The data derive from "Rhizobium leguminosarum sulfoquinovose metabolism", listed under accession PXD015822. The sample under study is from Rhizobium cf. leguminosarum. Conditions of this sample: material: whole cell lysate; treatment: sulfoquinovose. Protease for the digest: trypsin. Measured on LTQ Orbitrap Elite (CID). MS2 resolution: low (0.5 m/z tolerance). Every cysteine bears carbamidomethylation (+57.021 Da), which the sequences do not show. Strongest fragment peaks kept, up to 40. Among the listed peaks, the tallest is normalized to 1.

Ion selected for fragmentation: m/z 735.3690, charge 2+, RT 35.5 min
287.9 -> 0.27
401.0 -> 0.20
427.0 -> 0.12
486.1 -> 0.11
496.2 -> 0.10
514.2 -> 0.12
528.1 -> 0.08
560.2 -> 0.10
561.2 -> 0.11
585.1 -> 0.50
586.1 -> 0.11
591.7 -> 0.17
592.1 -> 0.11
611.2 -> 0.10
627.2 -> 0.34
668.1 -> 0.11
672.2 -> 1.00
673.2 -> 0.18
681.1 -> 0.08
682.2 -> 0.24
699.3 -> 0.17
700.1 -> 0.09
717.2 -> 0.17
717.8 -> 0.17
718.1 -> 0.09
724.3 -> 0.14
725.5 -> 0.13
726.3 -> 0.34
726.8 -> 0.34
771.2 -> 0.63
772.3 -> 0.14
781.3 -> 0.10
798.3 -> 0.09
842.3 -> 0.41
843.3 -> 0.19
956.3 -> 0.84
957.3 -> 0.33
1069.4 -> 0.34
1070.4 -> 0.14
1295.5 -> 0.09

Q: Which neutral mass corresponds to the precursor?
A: First m/z − 1.00728, then × 2: 1468.723 Da.

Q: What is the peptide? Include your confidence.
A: SEALLNAVSGTHDR
Confidence: 99%

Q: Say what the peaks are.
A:
mz,ion
287.9,b3
401.0,b4
427.0,y3
486.1,a5
496.2,b5-H2O
514.2,b5
528.1,y4
585.1,y5
586.1,y5+i
591.7,y11²⁺
611.2,b6-NH3
627.2,y12²⁺
672.2,y6
673.2,y6+i
681.1,b7-H2O
682.2,b7-NH3
699.3,b7
700.1,b7+i
726.3,prec-H2O²⁺
771.2,y7
772.3,y7+i
781.3,b8-NH3
798.3,b8
842.3,y8
843.3,y8+i
956.3,y9
957.3,y9+i
1069.4,y10
1070.4,y10+i
1295.5,b13